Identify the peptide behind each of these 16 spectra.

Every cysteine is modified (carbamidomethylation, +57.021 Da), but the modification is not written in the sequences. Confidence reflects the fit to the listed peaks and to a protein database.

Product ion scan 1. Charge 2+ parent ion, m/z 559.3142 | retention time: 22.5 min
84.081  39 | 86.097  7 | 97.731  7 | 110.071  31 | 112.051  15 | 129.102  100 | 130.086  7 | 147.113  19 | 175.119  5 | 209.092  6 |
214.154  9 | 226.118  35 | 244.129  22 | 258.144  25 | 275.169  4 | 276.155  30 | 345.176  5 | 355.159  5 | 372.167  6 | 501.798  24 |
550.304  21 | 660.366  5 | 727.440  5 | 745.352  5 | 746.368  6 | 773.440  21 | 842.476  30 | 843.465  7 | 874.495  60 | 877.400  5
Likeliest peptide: DKTLLRDEK
Assignment confidence: 0.99
Other possibilities: n/a
Modified residues: none
Molecular formula: C47H84N14O17
Explained intensity: 77%
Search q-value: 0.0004
Source protein: Talin-1 (TLN1, Q9Y490)
Ions assigned: 84.081: immonium K-NH3, 86.097: immonium L/I, 129.102: y1-H2O, 130.086: y1-NH3, 147.113: y1, 226.118: b2-H2O, 244.129: b2, 258.144: y2-H2O, 276.155: y2, 345.176: b3, 501.798: y8^2+, 550.304: p-H2O^2+, 660.366: y5, 727.440: b6, 842.476: b7, 874.495: y7

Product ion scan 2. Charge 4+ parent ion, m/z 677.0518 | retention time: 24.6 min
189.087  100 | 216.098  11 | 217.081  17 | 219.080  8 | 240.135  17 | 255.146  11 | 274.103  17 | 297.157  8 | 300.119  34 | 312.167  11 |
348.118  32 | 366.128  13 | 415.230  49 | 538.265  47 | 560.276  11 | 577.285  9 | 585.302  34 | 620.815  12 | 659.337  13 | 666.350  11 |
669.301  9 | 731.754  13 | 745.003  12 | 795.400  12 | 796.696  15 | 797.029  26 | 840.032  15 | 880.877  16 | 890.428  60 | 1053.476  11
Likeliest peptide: TSEGVTNEKGTDSQAM[Oxidation]EEEKPEGHV
Assignment confidence: 0.90
Other possibilities: n/a
Modified residues: oxidation on M16
Molecular formula: C108H173N31O48S
Explained intensity: 45%
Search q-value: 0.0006
Source protein: Peptidyl-prolyl cis-trans isomerase FKBP5 (FKBP5, Q13451)
Ions assigned: 189.087: b2, 255.146: y2, 274.103: int SEG, 300.119: b3-H2O, 312.167: y3, 538.265: y5, 666.350: y6, 795.400: y7, 796.696: y22^3+, 797.029: y22^3+ iso1, 1053.476: y9

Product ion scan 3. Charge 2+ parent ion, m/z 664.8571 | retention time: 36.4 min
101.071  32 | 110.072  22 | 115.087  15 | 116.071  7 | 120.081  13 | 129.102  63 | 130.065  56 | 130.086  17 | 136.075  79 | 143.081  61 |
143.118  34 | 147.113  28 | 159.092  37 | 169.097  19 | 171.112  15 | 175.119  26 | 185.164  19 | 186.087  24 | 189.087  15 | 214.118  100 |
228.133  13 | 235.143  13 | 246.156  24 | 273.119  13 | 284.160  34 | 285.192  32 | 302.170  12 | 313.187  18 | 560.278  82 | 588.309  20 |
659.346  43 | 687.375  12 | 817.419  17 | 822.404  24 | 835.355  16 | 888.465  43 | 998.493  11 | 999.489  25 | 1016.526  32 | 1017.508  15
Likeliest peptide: AAAVQADDVEVLK
Assignment confidence: 0.99
Other possibilities: n/a
Modified residues: none
Molecular formula: C57H97N15O21
Explained intensity: 39%
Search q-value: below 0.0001
Source protein: Integrator complex subunit 1 (INTS1, Q8N201)
Ions assigned: 101.071: immonium Q, 115.087: a2, 129.102: y1-H2O, 130.086: y1-NH3, 143.081: b2, 147.113: y1, 214.118: b3, 285.192: a4, 313.187: b4, 888.465: y8, 999.489: y9-NH3, 1016.526: y9

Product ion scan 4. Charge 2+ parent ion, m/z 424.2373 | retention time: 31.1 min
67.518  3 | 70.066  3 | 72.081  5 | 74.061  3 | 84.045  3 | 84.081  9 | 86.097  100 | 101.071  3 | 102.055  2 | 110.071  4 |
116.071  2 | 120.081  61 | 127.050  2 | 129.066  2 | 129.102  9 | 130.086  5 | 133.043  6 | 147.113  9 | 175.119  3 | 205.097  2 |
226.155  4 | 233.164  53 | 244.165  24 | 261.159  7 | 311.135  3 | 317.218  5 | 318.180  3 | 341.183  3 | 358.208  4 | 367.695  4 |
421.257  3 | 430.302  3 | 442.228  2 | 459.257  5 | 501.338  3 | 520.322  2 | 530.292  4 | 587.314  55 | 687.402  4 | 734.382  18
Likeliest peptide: LFGATNPK
Assignment confidence: 0.99
Other possibilities: n/a
Modified residues: none
Molecular formula: C39H62N10O11
Explained intensity: 88%
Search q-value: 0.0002
Source protein: N-alpha-acetyltransferase 15, NatA auxiliary subunit (NAA15, Q9BXJ9)
Ions assigned: 70.066: immonium P, 74.061: immonium T, 84.081: immonium K-NH3, 86.097: immonium L/I, 101.071: int GA-CO, 120.081: immonium F, 129.066: int GA, 129.102: y1-H2O, 130.086: y1-NH3, 147.113: y1, 205.097: int FG, 226.155: y2-H2O, 233.164: a2, 244.165: y2, 261.159: b2, 318.180: b3, 341.183: y3-NH3, 358.208: y3, 367.695: y7^2+, 442.228: y4-NH3, 459.257: y4, 530.292: y5, 587.314: y6, 734.382: y7

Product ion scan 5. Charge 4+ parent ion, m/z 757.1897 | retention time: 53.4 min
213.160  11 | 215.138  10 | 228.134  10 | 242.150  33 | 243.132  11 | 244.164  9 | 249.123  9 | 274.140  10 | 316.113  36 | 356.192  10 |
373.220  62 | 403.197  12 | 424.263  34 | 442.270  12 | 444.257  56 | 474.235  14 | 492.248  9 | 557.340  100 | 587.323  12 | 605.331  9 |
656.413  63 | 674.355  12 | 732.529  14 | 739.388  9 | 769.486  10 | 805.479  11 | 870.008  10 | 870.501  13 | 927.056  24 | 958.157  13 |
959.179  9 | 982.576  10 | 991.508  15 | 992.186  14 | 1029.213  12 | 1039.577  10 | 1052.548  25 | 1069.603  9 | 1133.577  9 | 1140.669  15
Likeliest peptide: TATFAISILQQIELDLKATQALVLAPTR
Assignment confidence: 0.90
Other possibilities: n/a
Modified residues: none
Molecular formula: C137H233N35O41
Explained intensity: 63%
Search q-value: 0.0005
Source protein: Eukaryotic initiation factor 4A-I (EIF4A1, P60842)
Ions assigned: 213.160: int LV, 215.138: int IE-CO, 242.150: int LQ, 243.132: int IE, 249.123: int TF, 274.140: b3, 356.192: y3-NH3, 373.220: y3, 403.197: b4-H2O, 444.257: y4, 474.235: b5-H2O, 492.248: b5, 557.340: y5, 587.323: b6-H2O, 605.331: b6, 656.413: y6, 674.355: b7-H2O, 769.486: y7, 805.479: y15^2+, 870.008: y16^2+, 1140.669: y11

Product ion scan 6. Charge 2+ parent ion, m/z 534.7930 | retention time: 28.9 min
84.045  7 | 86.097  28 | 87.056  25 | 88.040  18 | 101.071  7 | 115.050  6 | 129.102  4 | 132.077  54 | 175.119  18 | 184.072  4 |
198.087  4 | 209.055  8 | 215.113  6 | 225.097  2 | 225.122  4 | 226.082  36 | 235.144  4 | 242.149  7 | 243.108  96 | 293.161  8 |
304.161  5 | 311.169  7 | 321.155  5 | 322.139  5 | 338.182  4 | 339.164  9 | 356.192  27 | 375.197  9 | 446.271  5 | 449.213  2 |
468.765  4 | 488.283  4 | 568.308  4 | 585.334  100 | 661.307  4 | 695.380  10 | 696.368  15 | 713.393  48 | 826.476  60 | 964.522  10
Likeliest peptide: NQIATHEKK
Assignment confidence: 0.90
Other possibilities: n/a
Modified residues: none
Molecular formula: C45H77N15O15
Explained intensity: 58%
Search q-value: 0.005
Source protein: Transport and Golgi organization protein 1 homolog (MIA3, Q5JRA6)
Ions assigned: 84.045: immonium E-H2O, 86.097: immonium L/I, 87.056: a1, 101.071: immonium Q, 129.102: y1-H2O, 215.113: a2, 225.097: b2-H2O, 226.082: b2-NH3, 242.149: int QI, 243.108: b2, 338.182: b3-H2O, 339.164: b3-NH3, 356.192: b3, 468.765: y8-H2O^2+, 695.380: y6-H2O, 696.368: y6-NH3, 713.393: y6, 826.476: y7

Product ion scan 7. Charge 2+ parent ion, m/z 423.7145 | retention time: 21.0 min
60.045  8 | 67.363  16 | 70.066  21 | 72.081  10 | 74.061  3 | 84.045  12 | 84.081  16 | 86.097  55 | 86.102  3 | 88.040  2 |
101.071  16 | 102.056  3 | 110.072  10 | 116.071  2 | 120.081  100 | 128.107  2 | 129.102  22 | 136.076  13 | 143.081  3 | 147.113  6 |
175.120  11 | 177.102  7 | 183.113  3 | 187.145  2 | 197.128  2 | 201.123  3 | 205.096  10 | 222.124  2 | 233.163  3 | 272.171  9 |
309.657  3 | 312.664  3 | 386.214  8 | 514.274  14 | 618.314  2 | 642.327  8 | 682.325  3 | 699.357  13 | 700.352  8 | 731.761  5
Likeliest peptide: FGQQNPR
Assignment confidence: 0.99
Other possibilities: n/a
Modified residues: none
Molecular formula: C36H55N13O11
Explained intensity: 52%
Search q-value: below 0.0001
Source protein: Zinc finger CCCH domain-containing protein 15 (ZC3H15, Q8WU90)
Ions assigned: 70.066: immonium P, 84.045: immonium Q-NH3, 101.071: immonium Q, 120.081: immonium F, 175.120: y1, 177.102: a2, 205.096: b2, 272.171: y2, 386.214: y3, 514.274: y4, 642.327: y5, 682.325: y6-NH3, 699.357: y6

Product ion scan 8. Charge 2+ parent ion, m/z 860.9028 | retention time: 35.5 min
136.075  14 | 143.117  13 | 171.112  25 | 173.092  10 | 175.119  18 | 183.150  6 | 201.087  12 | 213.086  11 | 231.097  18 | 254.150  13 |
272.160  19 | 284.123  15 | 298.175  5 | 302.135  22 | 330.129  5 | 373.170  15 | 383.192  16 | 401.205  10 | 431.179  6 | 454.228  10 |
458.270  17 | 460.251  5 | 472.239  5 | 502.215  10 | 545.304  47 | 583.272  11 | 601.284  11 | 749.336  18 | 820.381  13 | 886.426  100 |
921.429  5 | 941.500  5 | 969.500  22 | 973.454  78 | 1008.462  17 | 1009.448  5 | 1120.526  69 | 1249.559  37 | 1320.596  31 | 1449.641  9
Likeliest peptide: VATEAEFSPEDSPSVR
Assignment confidence: 0.99
Other possibilities: n/a
Modified residues: none
Molecular formula: C73H113N19O29
Explained intensity: 84%
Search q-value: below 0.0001
Source protein: Phosphoinositide 3-kinase adapter protein 1 (PIK3AP1, Q6ZUJ8)
Ions assigned: 143.117: a2, 171.112: b2, 173.092: int AT, 175.119: y1, 201.087: int EA, 213.086: int TE-H2O, 231.097: int TE, 254.150: b3-H2O, 272.160: b3, 284.123: int ATE-H2O, 302.135: int ATE, 330.129: int EAE, 373.170: int ATEA, 383.192: b4-H2O, 401.205: b4, 431.179: int TEAE, 454.228: b5-H2O, 458.270: y4, 472.239: b5, 545.304: y5, 583.272: b6-H2O, 601.284: b6, 886.426: y8, 973.454: y9, 1120.526: y10, 1249.559: y11, 1320.596: y12, 1449.641: y13

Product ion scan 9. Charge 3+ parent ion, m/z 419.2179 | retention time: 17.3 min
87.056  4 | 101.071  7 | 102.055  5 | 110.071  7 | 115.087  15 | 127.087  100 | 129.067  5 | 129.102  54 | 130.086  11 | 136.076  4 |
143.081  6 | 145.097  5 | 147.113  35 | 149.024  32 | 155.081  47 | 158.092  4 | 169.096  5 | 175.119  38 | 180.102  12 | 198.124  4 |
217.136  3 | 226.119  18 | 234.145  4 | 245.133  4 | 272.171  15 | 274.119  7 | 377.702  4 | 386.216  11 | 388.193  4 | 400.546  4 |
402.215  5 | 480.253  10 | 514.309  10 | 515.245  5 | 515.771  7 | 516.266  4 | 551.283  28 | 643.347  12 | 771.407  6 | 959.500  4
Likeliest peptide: GPAASTQEKNPR
Assignment confidence: 0.99
Other possibilities: n/a
Modified residues: none
Molecular formula: C51H86N18O19
Explained intensity: 64%
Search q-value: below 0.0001
Source protein: Condensin complex subunit 1 (NCAPD2, Q15021)
Ions assigned: 87.056: immonium N, 101.071: immonium Q, 102.055: immonium E, 115.087: int AA-CO, 127.087: a2, 143.081: int AA, 155.081: b2, 158.092: y1-NH3, 169.096: int PA, 175.119: y1, 198.124: a3, 226.119: b3, 272.171: y2, 377.702: y6-NH3^2+, 386.216: y3, 480.253: y8^2+, 514.309: y4, 515.771: y9^2+, 551.283: y10^2+, 643.347: y5, 771.407: y6, 959.500: y8

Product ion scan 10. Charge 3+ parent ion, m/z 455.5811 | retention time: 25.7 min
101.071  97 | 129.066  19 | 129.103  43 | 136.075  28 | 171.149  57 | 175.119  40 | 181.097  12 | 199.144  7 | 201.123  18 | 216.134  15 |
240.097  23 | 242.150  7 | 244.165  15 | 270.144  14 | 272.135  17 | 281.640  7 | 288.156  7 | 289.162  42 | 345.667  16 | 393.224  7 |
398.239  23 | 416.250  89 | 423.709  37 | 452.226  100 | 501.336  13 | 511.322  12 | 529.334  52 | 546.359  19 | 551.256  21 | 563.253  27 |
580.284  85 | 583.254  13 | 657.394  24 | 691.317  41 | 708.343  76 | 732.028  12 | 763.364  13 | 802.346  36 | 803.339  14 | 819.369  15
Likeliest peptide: KSTVLQQQYNR
Assignment confidence: 0.99
Other possibilities: n/a
Modified residues: none
Molecular formula: C58H97N19O19
Explained intensity: 69%
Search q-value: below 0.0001
Source protein: Talin-1 (TLN1, Q9Y490)
Ions assigned: 101.071: immonium Q, 136.075: immonium Y, 175.119: y1, 201.123: int TV, 216.134: b2, 242.150: int LQ, 270.144: int STV-H2O, 272.135: y2-NH3, 288.156: int STV, 289.162: y2, 398.239: b4-H2O, 416.250: b4, 452.226: y3, 501.336: a5, 511.322: b5-H2O, 529.334: b5, 563.253: y4-NH3, 580.284: y4, 657.394: b6, 691.317: y5-NH3, 708.343: y5, 819.369: y6-NH3

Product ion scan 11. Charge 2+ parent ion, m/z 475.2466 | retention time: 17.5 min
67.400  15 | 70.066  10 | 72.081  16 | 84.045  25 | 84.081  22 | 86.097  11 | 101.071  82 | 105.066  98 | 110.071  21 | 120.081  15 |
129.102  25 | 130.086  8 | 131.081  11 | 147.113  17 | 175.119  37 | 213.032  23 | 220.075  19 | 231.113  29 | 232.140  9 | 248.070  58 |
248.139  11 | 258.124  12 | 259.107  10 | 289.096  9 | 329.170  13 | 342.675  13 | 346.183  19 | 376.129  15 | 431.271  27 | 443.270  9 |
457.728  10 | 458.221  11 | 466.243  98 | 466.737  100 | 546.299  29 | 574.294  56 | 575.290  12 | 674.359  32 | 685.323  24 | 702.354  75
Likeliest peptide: QFQDQKR
Assignment confidence: 0.98
Other possibilities: n/a
Modified residues: none
Molecular formula: C40H64N14O13
Explained intensity: 45%
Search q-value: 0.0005
Source protein: 2'-5'-oligoadenylate synthase 2 (OAS2, P29728)
Ions assigned: 84.045: immonium Q-NH3, 84.081: immonium K-NH3, 101.071: a1, 120.081: immonium F, 175.119: y1, 248.139: a2, 258.124: b2-H2O, 259.107: b2-NH3, 329.170: y5-NH3^2+, 431.271: y3, 466.243: p-H2O^2+, 466.737: p-NH3^2+, 546.299: y4, 674.359: y5

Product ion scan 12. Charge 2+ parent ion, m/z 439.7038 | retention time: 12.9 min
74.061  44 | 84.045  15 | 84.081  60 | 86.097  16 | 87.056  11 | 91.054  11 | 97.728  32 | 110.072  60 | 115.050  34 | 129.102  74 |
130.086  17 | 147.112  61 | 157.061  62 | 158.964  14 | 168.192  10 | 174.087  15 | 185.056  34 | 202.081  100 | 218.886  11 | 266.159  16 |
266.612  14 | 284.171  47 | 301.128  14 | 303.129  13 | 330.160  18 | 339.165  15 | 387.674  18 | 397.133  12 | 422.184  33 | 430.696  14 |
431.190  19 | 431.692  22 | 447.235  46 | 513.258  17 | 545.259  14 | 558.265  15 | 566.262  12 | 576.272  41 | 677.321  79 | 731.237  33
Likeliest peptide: SNTEYHK
Assignment confidence: 0.99
Other possibilities: n/a
Modified residues: none
Molecular formula: C37H55N11O14
Explained intensity: 71%
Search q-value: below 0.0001
Source protein: E3 ubiquitin-protein ligase HUWE1 (HUWE1, Q7Z6Z7)
Ions assigned: 74.061: immonium T, 84.045: immonium E-H2O, 84.081: immonium K-NH3, 87.056: immonium N, 110.072: immonium H, 129.102: y1-H2O, 130.086: y1-NH3, 147.112: y1, 174.087: a2, 185.056: b2-NH3, 202.081: b2, 266.159: y2-H2O, 284.171: y2, 301.128: int YH, 303.129: b3, 330.160: y5-H2O^2+, 339.165: y5^2+, 387.674: y6-NH3^2+, 430.696: p-H2O^2+, 431.190: p-NH3^2+, 447.235: y3, 558.265: y4-H2O, 576.272: y4, 677.321: y5

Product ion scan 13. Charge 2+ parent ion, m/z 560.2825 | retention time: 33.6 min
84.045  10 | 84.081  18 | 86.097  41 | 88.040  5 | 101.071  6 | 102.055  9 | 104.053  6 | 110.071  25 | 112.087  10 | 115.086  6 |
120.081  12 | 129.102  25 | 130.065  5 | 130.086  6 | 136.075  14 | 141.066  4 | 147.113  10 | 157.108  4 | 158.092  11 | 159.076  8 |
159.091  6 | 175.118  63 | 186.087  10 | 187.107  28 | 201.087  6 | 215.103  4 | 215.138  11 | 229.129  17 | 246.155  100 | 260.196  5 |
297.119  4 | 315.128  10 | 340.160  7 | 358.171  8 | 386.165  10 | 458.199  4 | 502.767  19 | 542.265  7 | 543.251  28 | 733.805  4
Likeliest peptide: DARDWTISR
Assignment confidence: 0.90
Other possibilities: n/a
Modified residues: none
Molecular formula: C47H74N16O16
Explained intensity: 29%
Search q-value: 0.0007
Source protein: Isoleucine--tRNA ligase, cytoplasmic (IARS1, P41252)
Ions assigned: 86.097: immonium L/I, 88.040: a1, 112.087: immonium R-NH3, 157.108: y1-H2O, 158.092: y1-NH3, 159.076: a2, 159.091: immonium W, 175.118: y1, 458.199: b4, 502.767: y8^2+

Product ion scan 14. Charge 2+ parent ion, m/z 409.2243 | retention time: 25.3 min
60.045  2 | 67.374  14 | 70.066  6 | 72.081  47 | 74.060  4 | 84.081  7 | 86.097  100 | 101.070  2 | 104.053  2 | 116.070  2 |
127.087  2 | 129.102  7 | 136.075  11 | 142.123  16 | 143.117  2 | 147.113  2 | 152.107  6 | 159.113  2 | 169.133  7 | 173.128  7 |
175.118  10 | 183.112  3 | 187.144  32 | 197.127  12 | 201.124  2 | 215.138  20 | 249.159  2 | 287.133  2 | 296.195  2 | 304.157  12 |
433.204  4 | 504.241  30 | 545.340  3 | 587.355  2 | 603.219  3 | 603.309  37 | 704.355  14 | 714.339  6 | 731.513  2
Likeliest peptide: LTVAEER
Assignment confidence: 0.99
Other possibilities: n/a
Modified residues: none
Molecular formula: C34H60N10O13
Explained intensity: 75%
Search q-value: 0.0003
Source protein: Small ribosomal subunit protein eS4, Y isoform 1 (RPS4Y1, P22090)
Ions assigned: 72.081: immonium V, 74.060: immonium T, 86.097: immonium L/I, 173.128: int TV-CO, 175.118: y1, 183.112: int TV-H2O, 187.144: a2, 197.127: b2-H2O, 201.124: int TV, 215.138: b2, 287.133: y2-NH3, 296.195: b3-H2O, 304.157: y2, 433.204: y3, 504.241: y4, 603.309: y5, 704.355: y6

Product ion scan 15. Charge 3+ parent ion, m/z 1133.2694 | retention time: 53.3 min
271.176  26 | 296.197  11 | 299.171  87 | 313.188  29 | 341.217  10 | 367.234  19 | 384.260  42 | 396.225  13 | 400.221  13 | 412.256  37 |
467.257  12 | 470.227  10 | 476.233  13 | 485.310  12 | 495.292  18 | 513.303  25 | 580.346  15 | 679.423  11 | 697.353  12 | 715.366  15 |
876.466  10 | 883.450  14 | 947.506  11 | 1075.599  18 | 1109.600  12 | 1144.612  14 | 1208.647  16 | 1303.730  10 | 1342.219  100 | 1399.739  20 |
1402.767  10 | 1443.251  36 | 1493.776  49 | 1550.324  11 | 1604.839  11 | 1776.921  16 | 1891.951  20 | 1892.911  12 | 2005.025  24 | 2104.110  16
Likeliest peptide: GVAALTSDPAVQAIVLDTASDVLDKASSLIEEAK
Assignment confidence: 0.99
Other possibilities: n/a
Modified residues: none
Molecular formula: C147H249N37O54
Explained intensity: 86%
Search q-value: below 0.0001
Source protein: Talin-1 (TLN1, Q9Y490)
Ions assigned: 271.176: a4, 299.171: b4, 313.188: int QAI, 384.260: a5, 396.225: int PAVQ, 412.256: b5, 476.233: y4, 485.310: a6, 495.292: b6-H2O, 513.303: b6, 580.346: int PAVQAI, 697.353: b8-H2O, 715.366: b8, 876.466: y8, 883.450: b10, 947.506: y9, 1075.599: y10, 1144.612: y22^2+, 1208.647: y23^2+, 1342.219: y26^2+, 1399.739: y27^2+, 1402.767: y13, 1443.251: y28^2+, 1493.776: y29^2+, 1550.324: y30^2+, 1604.839: y15, 1776.921: y17, 1891.951: y18, 2005.025: y19, 2104.110: y20

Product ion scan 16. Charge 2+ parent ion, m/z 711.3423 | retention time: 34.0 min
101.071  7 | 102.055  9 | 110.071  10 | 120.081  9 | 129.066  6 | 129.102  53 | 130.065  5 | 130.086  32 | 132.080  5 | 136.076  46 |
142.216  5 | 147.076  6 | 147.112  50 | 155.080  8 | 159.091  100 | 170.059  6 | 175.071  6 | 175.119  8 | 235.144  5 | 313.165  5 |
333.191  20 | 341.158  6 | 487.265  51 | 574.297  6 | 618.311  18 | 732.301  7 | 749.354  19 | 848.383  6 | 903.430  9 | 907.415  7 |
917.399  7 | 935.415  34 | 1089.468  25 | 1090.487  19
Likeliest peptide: ADLRDNYSPGWK
Assignment confidence: 0.90
Other possibilities: n/a
Modified residues: none
Molecular formula: C63H92N18O20
Explained intensity: 70%
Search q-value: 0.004
Source protein: Bifunctional glutamate/proline--tRNA ligase (EPRS1, P07814)
Ions assigned: 129.102: y1-H2O, 130.086: y1-NH3, 136.076: immonium Y, 147.112: y1, 155.080: int PG, 159.091: immonium W, 333.191: y2, 341.158: int PGW, 487.265: y4, 574.297: y5, 618.311: y10^2+, 848.383: b7, 935.415: b8

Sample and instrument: The analysed material came from Homo sapiens. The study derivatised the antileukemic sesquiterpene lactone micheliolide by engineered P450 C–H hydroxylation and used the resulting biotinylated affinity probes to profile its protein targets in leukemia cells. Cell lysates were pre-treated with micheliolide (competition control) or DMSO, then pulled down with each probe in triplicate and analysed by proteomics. Sample conditions: strain: M9-ENL1; material: cell lysate; extract: neutravidin pull-down with biotinylated micheliolide probe. The peptides come from proteins digested with trypsin. Instrument: Q Exactive Plus; fragmentation: HCD.